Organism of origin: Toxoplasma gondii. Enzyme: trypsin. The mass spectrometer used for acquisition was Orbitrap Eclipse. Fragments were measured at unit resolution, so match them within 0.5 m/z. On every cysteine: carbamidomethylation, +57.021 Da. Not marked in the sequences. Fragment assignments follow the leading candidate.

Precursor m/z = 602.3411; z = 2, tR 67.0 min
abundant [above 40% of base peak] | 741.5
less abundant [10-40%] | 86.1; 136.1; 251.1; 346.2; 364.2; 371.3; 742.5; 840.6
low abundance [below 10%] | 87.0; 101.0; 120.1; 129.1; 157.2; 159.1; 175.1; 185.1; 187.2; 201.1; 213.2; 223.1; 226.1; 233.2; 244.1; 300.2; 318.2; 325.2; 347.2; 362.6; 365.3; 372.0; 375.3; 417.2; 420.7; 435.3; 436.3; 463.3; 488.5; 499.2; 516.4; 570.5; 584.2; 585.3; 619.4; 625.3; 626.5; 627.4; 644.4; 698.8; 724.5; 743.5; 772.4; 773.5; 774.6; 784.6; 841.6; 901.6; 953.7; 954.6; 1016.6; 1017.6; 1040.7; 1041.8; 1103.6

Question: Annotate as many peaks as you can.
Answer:
| m/z | ion |
|---|---|
| 175.1 | y1 |
| 417.2 | y3 |
| 516.4 | y4 |
| 644.4 | y5 |
| 741.5 | y6 |
| 371.3 | y6^2 |
| 840.6 | y7 |
| 953.7 | y8 |
| 1040.7 | y9 |
| 251.1 | b2 |
| 364.2 | b3 |
| 463.3 | b4 |
| 626.5 | y5-H2O |
| 724.5 | y6-NH3 |
| 233.2 | b2-H2O |
| 346.2 | b3-H2O |
| 223.1 | a2 |
| 435.3 | a4 |
| 86.1 | Imm-L/I |
| 365.3 | b3 iso1 |
| 742.5 | y6 iso1 |
| 841.6 | y7 iso1 |
| 954.6 | y8 iso1 |
| 1041.8 | y9 iso1 |

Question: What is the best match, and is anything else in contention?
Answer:
#1 YSIVPQVLER (firm, 99%)

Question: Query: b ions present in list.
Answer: b2, b3 and b4.

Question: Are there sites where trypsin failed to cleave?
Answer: Missed cleavages: none.

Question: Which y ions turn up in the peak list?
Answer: y1, y3, y4, y5, y6, y7, y8 and y9.

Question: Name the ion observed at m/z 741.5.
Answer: m/z 741.5 is assigned as y6, that is, the last 6 residues (PQVLER), charge 1+.